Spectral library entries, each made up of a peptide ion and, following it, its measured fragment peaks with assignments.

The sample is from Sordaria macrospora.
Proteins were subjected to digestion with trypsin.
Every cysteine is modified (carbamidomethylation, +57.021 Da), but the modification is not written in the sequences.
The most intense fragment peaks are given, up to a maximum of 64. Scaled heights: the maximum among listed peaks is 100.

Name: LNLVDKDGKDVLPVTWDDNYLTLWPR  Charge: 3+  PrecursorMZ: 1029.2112
217.133:4
228.134:41 = b(2)
245.128:2
255.146:2 = y(2)-17
272.171:23 = y(2)
280.164:3 = int. PVT-18
298.179:3 = int. PVT
301.842:2
327.201:2 = int. NLV
341.218:23 = b(3)
395.265:4
413.217:6
458.251:19 = y(3)
571.335:7 = y(4)
628.327:3
672.383:20 = y(5)
690.360:5
756.423:4
758.358:3
774.902:4
785.467:22 = y(6)
798.422:5
822.924:4
823.428:10
871.952:10
877.415:2
888.937:2
945.474:3
948.519:12 = y(7)
955.491:2
968.506:2
970.517:18
983.548:4 = b(9)
1062.565:12 = y(8)
1067.558:8
1080.563:2 = b(10)-18
1083.593:6
1098.559:4
1166.624:2
1177.604:27 = y(9)
1179.598:3
1197.649:10 = b(11)
1198.627:5 = b(21)-18^2
1273.608:9
1275.632:4
1282.712:8
1292.633:46 = y(10)
1294.665:3
1310.730:48 = b(12)
1312.715:4
1450.724:4
1478.706:27 = y(11)
1479.691:21
1506.843:4 = b(14)
1547.795:35
1579.752:67 = y(12)
1643.824:2
1644.842:19
1678.794:8
1741.897:100
1742.870:5
1775.878:31 = y(14)
1776.867:41 = y(14) iso1
1888.910:7
Est. probability: 0.90

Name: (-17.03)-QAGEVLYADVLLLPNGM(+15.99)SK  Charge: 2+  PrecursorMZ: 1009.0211
187.071:16 = int. GE
198.613:2
212.102:1 = a(3)
229.118:1 = int. EV
234.146:2 = y(2)
240.135:2
286.139:10 = int. GEV
301.791:2
328.187:1 = int. DVL
341.146:2 = a(4)
369.140:37 = b(4)
374.202:2 = y(4)-64
399.222:2 = int. GEVL
416.160:2 = int. PNGM(+15.99)
420.192:1 = y(4)-18
422.204:5
438.205:3 = y(4)
440.214:17 = a(5)
450.197:10 = b(5)-18
463.218:4 = int. LYAD
468.209:79 = b(5)
488.244:1 = y(5)-64
512.306:1
534.292:2
538.191:1
552.249:2 = y(5)
553.303:2
562.287:10
567.293:2
568.273:2
581.295:67 = b(6)
585.298:36 = y(6)-64
614.257:1
631.284:5 = y(6)-18
632.273:5 = y(6)-17
649.297:100 = y(6)
675.367:6
680.361:1
698.383:14 = y(7)-64
716.348:1
744.356:44 = b(7)
762.381:40 = y(7)
788.454:2
811.467:8 = y(8)-64
815.392:13 = b(8)
875.461:22 = y(8)
876.478:2
924.552:8 = y(9)-64
930.425:15 = b(9)
988.545:18 = y(9)
1001.501:1 = a(10)
1023.611:4
1029.492:17 = b(10)
1087.604:5 = y(10)
1100.498:1
1138.629:6
1142.560:1 = b(11)
1202.632:12 = y(11)
1209.676:10 = y(12)-64
1273.688:24 = y(12)
1372.755:9 = y(13)-64
1436.756:18 = y(13)
1485.806:3
1549.833:3 = y(14)
Est. probability: 0.99

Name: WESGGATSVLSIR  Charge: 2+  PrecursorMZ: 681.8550
130.065:14
132.081:4
136.076:8
159.092:30 = immonium W
170.060:12
175.119:5 = y(1)
196.907:3
201.123:2 = int. LS
202.082:1 = int. SGG
213.087:1
216.101:23
225.102:7
229.119:1
243.113:3
253.097:5
270.123:3
271.107:7
286.139:5
288.133:14 = a(2)
288.203:1 = y(2)
299.103:14
299.139:3
316.128:17 = b(2)
327.133:1
340.129:2
341.145:1
356.158:1
368.123:5
371.167:1
375.233:6 = y(3)
386.132:2
403.162:4 = b(3)
456.176:1
459.218:2
486.143:1
488.319:10 = y(4)
500.179:1
553.200:1
587.384:4 = y(5)
655.334:1
664.336:6
673.342:4 = parent-17^2
674.421:15 = y(6)
737.350:1
775.465:23 = y(7)
787.390:2
816.372:3
817.365:5
846.504:8 = y(8)
851.394:2
900.463:2
903.524:10 = y(9)
960.546:23 = y(10)
964.476:2
1017.560:1
1029.558:4 = y(11)-18
1047.582:100 = y(11)
1048.566:3
1158.620:8 = y(12)-18
1176.617:20 = y(12)
1231.621:1
Est. probability: 0.99